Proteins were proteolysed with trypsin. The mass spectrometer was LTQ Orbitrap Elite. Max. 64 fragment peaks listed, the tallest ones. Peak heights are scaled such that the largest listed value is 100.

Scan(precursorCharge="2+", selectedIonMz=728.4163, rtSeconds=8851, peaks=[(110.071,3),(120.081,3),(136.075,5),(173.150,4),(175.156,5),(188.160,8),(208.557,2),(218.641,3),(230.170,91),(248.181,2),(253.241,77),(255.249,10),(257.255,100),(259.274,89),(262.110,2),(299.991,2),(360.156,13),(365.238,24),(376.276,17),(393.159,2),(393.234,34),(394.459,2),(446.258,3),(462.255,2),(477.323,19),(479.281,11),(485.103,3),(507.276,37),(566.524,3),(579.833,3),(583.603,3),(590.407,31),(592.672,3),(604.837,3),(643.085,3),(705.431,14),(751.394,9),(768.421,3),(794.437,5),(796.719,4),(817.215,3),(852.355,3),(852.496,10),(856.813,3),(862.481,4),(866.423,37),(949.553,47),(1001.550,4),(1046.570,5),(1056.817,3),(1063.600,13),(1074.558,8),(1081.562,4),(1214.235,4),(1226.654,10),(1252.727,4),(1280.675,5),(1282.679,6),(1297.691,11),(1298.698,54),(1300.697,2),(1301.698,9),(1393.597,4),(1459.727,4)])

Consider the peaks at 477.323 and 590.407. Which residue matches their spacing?
Measured gap 113.084 versus residue mass 113.084: a match to leucine or isoleucine (L/I).

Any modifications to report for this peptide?
Yes - a TMT 6/10/11-plex tag on the N-terminus and a TMT 6/10/11-plex tag on K8.

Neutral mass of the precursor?
1454.818 Da, calculated as (m/z − 1.00728) × 2.

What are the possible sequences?
(tmt)-YNPFDLTK(tmt)
Estimated confidence: 0.99

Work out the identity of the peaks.
- imm. F, 120.081
- imm. Y, 136.075
- whole tag, 230.170
- int PFD, 360.156
- a1, 365.238
- y1, 376.276
- b1, 393.234
- y2, 477.323
- a2, 479.281
- b2, 507.276
- y3, 590.407
- y4, 705.431
- b4, 751.394
- y5, 852.496
- b5, 866.423
- y6, 949.553
- y7-NH3, 1046.570
- y7, 1063.600

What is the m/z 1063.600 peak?
Ion y7 is the peak at m/z 1063.600: the last 7 residues (NPFDLTK), charge 1+.